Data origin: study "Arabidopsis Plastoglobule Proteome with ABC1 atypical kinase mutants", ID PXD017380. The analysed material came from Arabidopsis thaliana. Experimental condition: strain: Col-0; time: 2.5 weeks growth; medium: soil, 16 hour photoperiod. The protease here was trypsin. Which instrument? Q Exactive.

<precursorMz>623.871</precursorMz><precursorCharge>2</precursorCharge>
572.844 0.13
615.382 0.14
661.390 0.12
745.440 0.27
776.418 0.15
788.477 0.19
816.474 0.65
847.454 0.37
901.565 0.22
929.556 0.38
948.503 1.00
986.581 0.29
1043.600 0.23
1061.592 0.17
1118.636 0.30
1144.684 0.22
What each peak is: 615.38 is y(7)+, 745.44 is b(6)+, 816.47 is b(7)+ +A, 929.56 is b(8)+ +L, 986.58 is b(9)+ +G, 1043.60 is b(10)+ +G, 788.48 is a(7)+, 901.57 is a(8)+
Assignment: FRNTILALGGGK
Match probability: 0.99
Could also be: none
Modified residues: none; Elemental formula: C56H95N17O15; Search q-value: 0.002; Measured neutral mass: 1245.727 Da